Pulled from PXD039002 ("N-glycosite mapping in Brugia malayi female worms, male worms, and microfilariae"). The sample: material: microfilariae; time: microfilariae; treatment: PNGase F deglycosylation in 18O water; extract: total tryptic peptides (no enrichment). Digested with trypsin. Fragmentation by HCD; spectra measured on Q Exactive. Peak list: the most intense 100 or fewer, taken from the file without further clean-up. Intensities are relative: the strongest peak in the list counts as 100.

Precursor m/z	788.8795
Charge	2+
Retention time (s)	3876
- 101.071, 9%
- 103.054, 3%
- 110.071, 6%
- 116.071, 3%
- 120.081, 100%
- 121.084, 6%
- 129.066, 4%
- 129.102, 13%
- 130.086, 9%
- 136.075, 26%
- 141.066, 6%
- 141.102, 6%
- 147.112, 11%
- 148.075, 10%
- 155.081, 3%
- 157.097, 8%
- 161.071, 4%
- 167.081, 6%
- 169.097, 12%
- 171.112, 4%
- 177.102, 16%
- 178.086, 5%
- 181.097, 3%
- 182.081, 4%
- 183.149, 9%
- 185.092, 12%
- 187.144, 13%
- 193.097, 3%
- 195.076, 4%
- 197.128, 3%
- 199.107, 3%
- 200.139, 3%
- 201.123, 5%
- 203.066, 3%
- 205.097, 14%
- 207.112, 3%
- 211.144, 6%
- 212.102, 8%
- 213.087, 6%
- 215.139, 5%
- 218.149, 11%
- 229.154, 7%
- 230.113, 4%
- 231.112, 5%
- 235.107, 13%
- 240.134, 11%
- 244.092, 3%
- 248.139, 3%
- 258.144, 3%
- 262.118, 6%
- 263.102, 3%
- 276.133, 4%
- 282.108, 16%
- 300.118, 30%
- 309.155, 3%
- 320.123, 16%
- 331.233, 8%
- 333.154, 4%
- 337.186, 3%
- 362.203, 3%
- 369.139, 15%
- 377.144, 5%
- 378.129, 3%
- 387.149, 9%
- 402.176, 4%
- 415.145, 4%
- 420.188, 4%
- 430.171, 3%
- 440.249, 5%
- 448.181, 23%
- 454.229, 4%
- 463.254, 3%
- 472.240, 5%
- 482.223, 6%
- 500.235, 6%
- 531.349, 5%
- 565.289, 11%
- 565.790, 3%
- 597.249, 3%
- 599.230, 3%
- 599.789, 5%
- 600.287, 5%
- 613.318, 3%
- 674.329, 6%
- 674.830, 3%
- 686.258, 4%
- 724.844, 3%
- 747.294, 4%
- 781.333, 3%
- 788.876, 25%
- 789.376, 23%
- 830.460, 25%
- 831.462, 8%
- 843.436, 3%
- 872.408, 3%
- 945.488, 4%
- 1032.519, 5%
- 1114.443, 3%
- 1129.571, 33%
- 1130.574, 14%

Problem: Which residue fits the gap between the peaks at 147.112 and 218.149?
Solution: The match is alanine (A): gap 71.037, residue mass 71.037.

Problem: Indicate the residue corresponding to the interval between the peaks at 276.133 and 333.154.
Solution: The match is glycine (G): gap 57.021, residue mass 57.021.

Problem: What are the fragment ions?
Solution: y1 at 147.112, y2 at 218.149, y3 at 331.233, y5 at 531.349, y8 at 830.460, y9 at 945.488, y10 at 1032.519, y11 at 1129.571, y11^2 at 565.289, y14^2 at 724.844, b2 at 129.066, b3 at 276.133, b4 at 333.154, b5 at 448.181, b8 at 747.294, y1-18 at 129.102, y1-17 at 130.086, y2-18 at 200.139, y2-17 at 201.123, b5-18 at 430.171, a2 at 101.071, a3 at 248.139, a5 at 420.188, precursor^2 at 788.876, GFG internal at 262.118, DPS-18 internal at 282.108, DPS internal at 300.118, FGD internal at 320.123, GFGD internal at 377.144, SDPS internal at 387.149, DPSD internal at 415.145, PSDSI internal at 500.235, PSDPSD internal at 599.230, PSDSII internal at 613.318, imm. F at 120.081, imm. F 13C at 121.084, y11^2 13C at 565.790, precursor^2 13C at 789.376, y8 13C at 831.462, y11 13C at 1130.574

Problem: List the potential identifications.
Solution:
1) AGFGDPSDPSDSIIAK, probability 99%

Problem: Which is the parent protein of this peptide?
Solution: non-specific serine/threonine protein kinase (bma-unc-22, A0A0K0JSP5), residues 2851 to 2866.

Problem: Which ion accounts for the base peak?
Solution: The ion at m/z 120.081 is imm. F, corresponding to the immonium ion of phenylalanine.

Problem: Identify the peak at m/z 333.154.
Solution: At m/z 333.154: b4, corresponding to the first 4 residues (AGFG), charge 1+.

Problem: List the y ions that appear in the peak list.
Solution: y1, y2, y3, y5, y8, y9, y10, y11 and y14.